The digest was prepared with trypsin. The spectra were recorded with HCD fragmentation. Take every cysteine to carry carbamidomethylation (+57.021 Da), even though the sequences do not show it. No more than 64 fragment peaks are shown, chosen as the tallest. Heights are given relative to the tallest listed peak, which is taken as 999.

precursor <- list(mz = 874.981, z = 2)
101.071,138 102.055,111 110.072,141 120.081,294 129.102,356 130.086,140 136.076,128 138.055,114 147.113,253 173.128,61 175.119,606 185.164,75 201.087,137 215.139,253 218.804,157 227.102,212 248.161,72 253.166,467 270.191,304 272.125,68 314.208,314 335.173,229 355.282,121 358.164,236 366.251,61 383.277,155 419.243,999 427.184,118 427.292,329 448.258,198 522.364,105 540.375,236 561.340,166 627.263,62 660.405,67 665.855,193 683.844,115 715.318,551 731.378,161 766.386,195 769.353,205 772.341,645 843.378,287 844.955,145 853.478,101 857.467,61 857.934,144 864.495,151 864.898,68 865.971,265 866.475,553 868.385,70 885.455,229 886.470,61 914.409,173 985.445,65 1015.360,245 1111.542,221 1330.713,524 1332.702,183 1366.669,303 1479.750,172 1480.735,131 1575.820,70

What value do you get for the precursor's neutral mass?
Applying (m/z − 1.00728) × 2 yields 1747.947 Da.

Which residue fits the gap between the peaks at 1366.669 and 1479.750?
Taking the difference yields 113.081, in agreement with leucine or isoleucine (L/I), residue mass 113.084.

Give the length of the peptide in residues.
15 residues long.

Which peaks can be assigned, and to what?
102.055 is imm E; 110.072 is imm H; 175.119 is y1; 227.102 is int PE; 253.166 is b2-NH3; 270.191 is b2; 355.282 is a3; 366.251 is b3-NH3; 383.277 is b3; 419.243 is y3; 665.855 is b12^2; 683.844 is y12^2; 731.378 is b13^2; 864.495 is b8; 865.971 is precursor-H2O^2; 866.475 is precursor-NH3^2; 885.455 is y7; 1111.542 is y9; 1330.713 is b12; 1366.669 is y12; 1479.750 is y13

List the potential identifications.
LRLPASPETHLDMLR
Confidence: 99%

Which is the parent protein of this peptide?
Receptor tyrosine-protein kinase erbB-2 (ERBB2, P04626), residues 33 to 47.